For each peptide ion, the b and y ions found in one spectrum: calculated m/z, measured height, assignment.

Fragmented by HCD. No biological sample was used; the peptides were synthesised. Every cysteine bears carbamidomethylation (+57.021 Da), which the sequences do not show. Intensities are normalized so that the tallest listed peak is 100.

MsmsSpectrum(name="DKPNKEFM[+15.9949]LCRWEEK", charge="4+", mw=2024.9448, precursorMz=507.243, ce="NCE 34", peaks={147.113: (60.0, "y1"), 195.111: (4.0, "b5+++"), 244.129: (21.0, "b2"), 276.155: (32.0, "y2"), 341.182: (1.0, "b3"), 356.685: (4.0, "b6++"), 374.193: (2.0, "y5++"), 405.198: (3.0, "y3"), 430.219: (1.0, "b7++"), 454.208: (6.0, "y6++"), 455.225: (3.0, "b4"), 479.232: (4.0, "b11+++"), 510.750: (11.0, "y7++"), 524.583: (4.0, "y11+++"), 541.259: (5.0, "b12+++"), 562.597: (13.0, "y12+++"), 584.268: (10.0, "y8++"), 591.277: (4.0, "y4"), 594.948: (100.0, "y13+++"), 657.802: (17.0, "y9++"), 722.323: (22.0, "y10++"), 747.378: (3.0, "y5"), 786.371: (18.0, "y11++"), 811.384: (13.0, "b12++"), 843.392: (20.0, "y12++"), 907.409: (4.0, "y6"), 1020.493: (3.0, "y7")})

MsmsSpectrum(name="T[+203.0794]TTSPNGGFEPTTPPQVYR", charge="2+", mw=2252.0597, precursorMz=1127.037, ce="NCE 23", peaks={175.119: (6.0, "y1"), 338.182: (8.0, "y2"), 437.251: (4.0, "y3"), 662.362: (3.0, "y5"), 759.415: (100.0, "y6"), 830.410: (50.0, "y15++"), 860.462: (12.0, "y7"), 873.926: (18.0, "y16++"), 924.450: (19.0, "y17++"), 961.510: (2.0, "y8"), 974.974: (1.0, "y18++"), 1058.563: (63.0, "y9"), 1187.605: (14.0, "y10"), 1195.511: (2.0, "b10"), 1292.564: (15.0, "b11"), 1334.674: (4.0, "y11"), 1391.695: (4.0, "y12"), 1448.717: (4.0, "y13"), 1659.812: (5.0, "y15")})

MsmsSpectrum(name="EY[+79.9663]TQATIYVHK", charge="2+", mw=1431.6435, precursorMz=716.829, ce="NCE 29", peaks={147.113: (49.0, "y1"), 284.172: (61.0, "y2"), 373.080: (35.0, "b2"), 383.240: (16.0, "y3"), 474.127: (18.0, "b3"), 546.303: (89.0, "y4"), 659.388: (53.0, "y5"), 760.435: (100.0, "y6"), 831.472: (86.0, "y7"), 959.531: (47.0, "y8"), 1060.579: (51.0, "y9")})

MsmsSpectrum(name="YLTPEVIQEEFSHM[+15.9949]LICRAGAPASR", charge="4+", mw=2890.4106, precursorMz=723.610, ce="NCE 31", peaks={175.119: (22.3, "y1"), 277.155: (100.0, "b2"), 333.188: (3.2, "y3"), 378.202: (25.5, "b3"), 430.241: (8.5, "y4"), 473.238: (6.4, "y9++"), 514.926: (5.3, "y14+++"), 529.780: (5.3, "y10++"), 558.299: (4.3, "y6"), 563.949: (5.3, "y15+++"), 586.322: (12.8, "y11++"), 659.840: (16.0, "y12++"), 692.663: (9.6, "y18+++"), 703.366: (9.6, "b6"), 728.369: (17.0, "y13++"), 730.358: (28.7, "y19+++"), 763.381: (30.9, "y20+++"), 771.885: (19.2, "y14++"), 778.713: (4.3, "b19+++"), 806.395: (19.2, "y21+++"), 838.746: (61.7, "y22+++"), 845.419: (24.5, "y15++"), 872.428: (25.5, "y23+++"), 877.430: (6.4, "b23+++"), 909.941: (18.1, "y16++"), 945.468: (4.3, "y9"), 974.462: (31.9, "y17++"), 1038.491: (39.4, "y18++"), 1095.033: (24.5, "y19++"), 1144.567: (17.0, "y20++"), 1257.615: (4.3, "y22++")})

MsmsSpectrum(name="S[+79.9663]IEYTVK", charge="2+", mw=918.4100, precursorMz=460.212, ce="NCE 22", peaks={147.113: (7.0, "y1"), 246.181: (3.0, "y2"), 281.090: (2.0, "b2"), 320.171: (1.0, "y5++"), 347.229: (4.0, "y3"), 376.713: (2.0, "y6++"), 410.132: (2.0, "b3"), 510.292: (25.0, "y4"), 639.335: (100.0, "y5"), 752.419: (13.0, "y6")})

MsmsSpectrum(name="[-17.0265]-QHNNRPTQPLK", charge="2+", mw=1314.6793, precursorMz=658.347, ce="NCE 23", peaks={147.113: (28.0, "y1"), 249.098: (9.0, "b2"), 260.197: (4.0, "y2"), 357.250: (100.0, "y3"), 363.141: (4.0, "b3"), 477.184: (5.0, "b4"), 480.226: (71.0, "b8++"), 485.308: (3.0, "y4"), 528.752: (23.0, "b9++"), 534.301: (8.0, "y9++"), 585.294: (50.0, "b10++"), 633.285: (19.0, "b5"), 683.409: (19.0, "y6"), 831.386: (7.0, "b7"), 839.510: (4.0, "y7"), 953.553: (4.0, "y8"), 959.444: (92.0, "b8"), 1169.581: (24.0, "b10")})

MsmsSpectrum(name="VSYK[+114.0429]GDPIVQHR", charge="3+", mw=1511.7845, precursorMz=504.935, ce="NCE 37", peaks={175.119: (34.0, "y1"), 187.108: (8.0, "b2"), 270.156: (4.0, "y4++"), 312.178: (19.0, "y2"), 326.698: (2.0, "y5++"), 375.224: (12.0, "y6++"), 382.682: (1.0, "b6++"), 440.236: (47.0, "y3"), 461.249: (1.0, "y8++"), 539.305: (100.0, "y4"), 582.318: (5.0, "y9++"), 592.309: (2.0, "b4"), 649.330: (1.0, "b5"), 652.389: (22.0, "y5"), 749.442: (78.0, "y6"), 764.357: (10.0, "b6"), 861.410: (3.0, "b7"), 864.469: (5.0, "y7"), 921.490: (24.0, "y8"), 974.494: (3.0, "b8"), 1163.628: (2.0, "y9")})

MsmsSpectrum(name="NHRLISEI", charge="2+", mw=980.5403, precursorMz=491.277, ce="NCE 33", peaks={132.102: (100.0, "y1"), 252.109: (19.0, "b2"), 317.693: (16.0, "b5++"), 361.209: (38.0, "b6++"), 408.210: (34.0, "b3"), 425.730: (29.0, "b7++"), 434.256: (27.0, "y7++"), 521.294: (33.0, "b4"), 634.378: (47.0, "b5"), 721.410: (28.0, "b6"), 730.446: (30.0, "y6"), 850.453: (59.0, "b7")})

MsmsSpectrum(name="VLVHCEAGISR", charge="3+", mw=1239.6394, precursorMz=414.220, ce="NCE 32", peaks={175.119: (10.0, "y1"), 213.160: (9.0, "b2"), 262.151: (13.0, "y2"), 375.235: (4.0, "y3"), 396.687: (2.0, "y7++"), 432.257: (32.0, "y4"), 449.287: (1.0, "b4"), 465.217: (100.0, "y8++"), 503.294: (25.0, "y5"), 514.751: (13.0, "y9++"), 571.293: (9.0, "y10++"), 609.318: (1.0, "b5"), 632.336: (25.0, "y6"), 738.360: (3.0, "b6"), 792.367: (83.0, "y7"), 866.419: (1.0, "b8"), 929.426: (13.0, "y8")})

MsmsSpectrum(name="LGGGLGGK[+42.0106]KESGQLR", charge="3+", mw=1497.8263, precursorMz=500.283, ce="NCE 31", peaks={171.113: (7.0, "b2"), 175.119: (3.0, "y1"), 228.134: (2.0, "b3"), 285.156: (5.0, "b4"), 473.283: (2.0, "y4"), 494.283: (2.0, "y8++"), 522.793: (4.0, "y9++"), 542.293: (2.0, "b12++"), 551.304: (22.0, "y10++"), 560.315: (7.0, "y5"), 607.846: (6.0, "y11++"), 636.357: (8.0, "y12++"), 664.868: (34.0, "y13++"), 689.358: (10.0, "y6"), 693.378: (100.0, "y14++"), 817.453: (8.0, "y7"), 987.558: (1.0, "y8"), 1044.580: (2.0, "y9"), 1101.601: (4.0, "y10")})

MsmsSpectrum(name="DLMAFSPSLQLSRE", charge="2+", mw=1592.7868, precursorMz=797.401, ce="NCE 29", peaks={148.060: (17.0, "y1"), 229.118: (47.0, "b2"), 304.162: (5.0, "y2"), 360.159: (57.0, "b3"), 391.194: (10.0, "y3"), 431.196: (43.0, "b4"), 465.256: (12.0, "y8++"), 504.278: (10.0, "y4"), 508.772: (4.0, "y9++"), 578.264: (10.0, "b5"), 582.306: (3.0, "y10++"), 617.825: (2.0, "y11++"), 632.336: (12.0, "y5"), 665.296: (10.0, "b6"), 745.420: (4.0, "y6"), 832.452: (6.0, "y7"), 929.505: (100.0, "y8"), 962.465: (2.0, "b9"), 1016.537: (80.0, "y9"), 1163.605: (58.0, "y10"), 1234.643: (26.0, "y11"), 1365.683: (3.0, "y12")})